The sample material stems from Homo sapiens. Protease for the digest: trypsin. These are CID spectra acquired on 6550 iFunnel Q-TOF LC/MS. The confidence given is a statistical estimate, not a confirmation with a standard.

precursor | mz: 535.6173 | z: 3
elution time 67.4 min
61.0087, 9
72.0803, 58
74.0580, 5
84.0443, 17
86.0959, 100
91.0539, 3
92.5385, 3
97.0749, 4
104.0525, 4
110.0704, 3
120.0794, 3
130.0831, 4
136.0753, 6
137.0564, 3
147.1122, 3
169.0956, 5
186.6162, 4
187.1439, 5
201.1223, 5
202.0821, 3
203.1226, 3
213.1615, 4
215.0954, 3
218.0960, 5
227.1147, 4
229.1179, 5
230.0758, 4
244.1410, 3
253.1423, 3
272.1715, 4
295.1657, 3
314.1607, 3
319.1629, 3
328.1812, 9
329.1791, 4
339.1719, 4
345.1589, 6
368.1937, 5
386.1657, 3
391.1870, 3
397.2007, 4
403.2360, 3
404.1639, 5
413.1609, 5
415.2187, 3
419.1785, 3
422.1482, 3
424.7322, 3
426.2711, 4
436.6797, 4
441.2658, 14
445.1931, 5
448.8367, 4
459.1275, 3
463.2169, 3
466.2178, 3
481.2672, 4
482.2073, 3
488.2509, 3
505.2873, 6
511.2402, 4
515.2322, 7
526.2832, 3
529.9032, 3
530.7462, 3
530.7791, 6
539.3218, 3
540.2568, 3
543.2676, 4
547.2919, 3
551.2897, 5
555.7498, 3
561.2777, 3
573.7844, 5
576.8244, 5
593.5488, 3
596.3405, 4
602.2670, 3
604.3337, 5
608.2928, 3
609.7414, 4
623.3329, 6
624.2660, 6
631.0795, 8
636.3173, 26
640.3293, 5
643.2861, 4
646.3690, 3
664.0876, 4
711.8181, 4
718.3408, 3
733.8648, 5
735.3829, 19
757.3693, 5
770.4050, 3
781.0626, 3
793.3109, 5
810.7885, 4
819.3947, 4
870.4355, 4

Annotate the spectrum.
147.1122 y1 +K
505.2873 y4 +NML
253.1423 y4^2
636.3173 y5 +M
735.3829 y6 +V
368.1937 y6^2
424.7322 y7^2 +L
229.1179 b2 +LD
328.1812 b3 +V
441.2658 b4 +L
757.3693 b7 +SND
870.4355 b8 +L
130.0831 y1-17
488.2509 y4-17
573.7844 y10-18^2
201.1223 a2
202.0821 int. SN
230.0758 int. ND
345.1589 int. VMN
415.2187 int. DVLS
72.0803 Imm-V
86.0959 Imm-L/I
104.0525 Imm-M

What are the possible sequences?
LDVLSNDLVMNMLK
How sure: firm

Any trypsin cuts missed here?
There are none.

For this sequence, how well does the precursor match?
Since the calculated m/z is 535.6177, the error works out to -0.8 ppm.

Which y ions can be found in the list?
y1, y4, y5, y6 and y7.